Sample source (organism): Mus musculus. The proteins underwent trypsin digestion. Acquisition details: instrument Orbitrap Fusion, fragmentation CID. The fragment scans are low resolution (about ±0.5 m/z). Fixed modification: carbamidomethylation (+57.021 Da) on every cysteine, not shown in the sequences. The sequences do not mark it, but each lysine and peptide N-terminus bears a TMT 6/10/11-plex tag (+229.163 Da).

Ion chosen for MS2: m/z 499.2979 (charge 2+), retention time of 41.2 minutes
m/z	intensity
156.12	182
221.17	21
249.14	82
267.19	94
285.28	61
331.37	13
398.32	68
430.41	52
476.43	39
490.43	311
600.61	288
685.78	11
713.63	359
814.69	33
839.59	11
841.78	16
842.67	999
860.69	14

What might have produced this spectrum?
- TVAVLEH (99%)

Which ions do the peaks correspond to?
| m/z | ion |
|---|---|
| 156.12 | y1 |
| 285.28 | y2 |
| 398.32 | y3 |
| 249.14 | y4++ |
| 331.37 | b1 |
| 430.41 | b2 |
| 600.61 | b4 |
| 713.63 | b5 |
| 842.67 | b6 |
| 267.19 | y2-H2O |
| 814.69 | a6 |
| 490.43 | precursor-H2O++ |

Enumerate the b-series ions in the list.
b1, b2, b4, b5 and b6.

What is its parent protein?
Tripartite motif-containing protein 72 (Trim72, Q1XH17), residues 150 to 156.

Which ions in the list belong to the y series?
y1, y2, y3 and y4.

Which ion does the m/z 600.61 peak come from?
m/z 600.61 = b4; the first 4 residues (TVAV), charge 1+.